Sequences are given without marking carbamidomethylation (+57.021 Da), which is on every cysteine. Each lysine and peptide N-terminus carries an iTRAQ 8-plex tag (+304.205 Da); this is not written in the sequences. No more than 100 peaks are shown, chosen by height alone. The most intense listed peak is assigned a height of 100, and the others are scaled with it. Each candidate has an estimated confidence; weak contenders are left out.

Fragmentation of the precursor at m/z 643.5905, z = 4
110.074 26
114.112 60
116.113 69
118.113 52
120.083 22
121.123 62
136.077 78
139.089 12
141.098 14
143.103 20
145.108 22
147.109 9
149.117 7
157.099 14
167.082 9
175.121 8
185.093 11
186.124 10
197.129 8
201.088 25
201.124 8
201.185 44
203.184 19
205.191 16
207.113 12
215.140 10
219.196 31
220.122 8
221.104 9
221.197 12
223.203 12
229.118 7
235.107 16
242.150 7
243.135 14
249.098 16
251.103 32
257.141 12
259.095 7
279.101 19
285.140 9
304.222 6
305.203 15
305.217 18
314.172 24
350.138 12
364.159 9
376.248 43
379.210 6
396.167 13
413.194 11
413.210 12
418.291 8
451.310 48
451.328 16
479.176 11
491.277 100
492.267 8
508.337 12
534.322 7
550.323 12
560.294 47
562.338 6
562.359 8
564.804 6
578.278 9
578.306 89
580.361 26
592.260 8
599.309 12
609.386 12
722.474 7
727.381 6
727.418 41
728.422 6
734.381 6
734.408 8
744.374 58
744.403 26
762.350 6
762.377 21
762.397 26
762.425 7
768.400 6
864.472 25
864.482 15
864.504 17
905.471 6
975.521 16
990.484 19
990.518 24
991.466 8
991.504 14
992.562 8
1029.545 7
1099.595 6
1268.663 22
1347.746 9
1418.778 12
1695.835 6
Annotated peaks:
451.31 y1 +K
580.36 y2 +E
727.42 y3 +F
864.48 y4 +H
992.56 y5 +Q
1347.75 y8 +ELL
1418.78 y9 +A
905.47 y12^2 +IDY
376.25 b1 +A
491.28 b2 +D
578.31 b3 +S
762.40 b5 +PS
990.52 b7 +ID
562.36 y2-H2O
975.52 y5-NH3
560.29 b3-H2O
744.37 b5-H2O
550.32 a3
167.08 int(SP-H2O)
185.09 int(SP)
201.09 int(AE)
201.12 int(SI)
207.11 int(YA-CO)
215.14 int(EL-CO)
229.12 int(ID)
235.11 int(YA)
242.15 int(LQ)
243.14 int(EL)
314.17 int(AEL)
379.21 int(LQH)
413.19 int(QHF)
479.18 int(DYAE)
110.07 immonium H
136.08 immonium Y
114.11 reporter
116.11 reporter
118.11 reporter
728.42 y3 isotope
Leading candidate: ADSPSIDYAELLQHFEK
Confidence: 0.99
Could also be: none in contention
Modifications: only the fixed ones; Molecular formula: C102[13C]14H179N27[15N]2O36; Bonds covered: 12 of 16; Protein match: Protein VAC14 homolog (VAC14, A0ABI7WB28); Position in protein: 742-758

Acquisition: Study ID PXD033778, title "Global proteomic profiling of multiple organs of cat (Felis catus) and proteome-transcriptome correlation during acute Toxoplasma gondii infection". The material is from Felis catus. Conditions of this sample: time: 7 days post-infection. enzyme=trypsin. Spectra were acquired on TripleTOF 5600.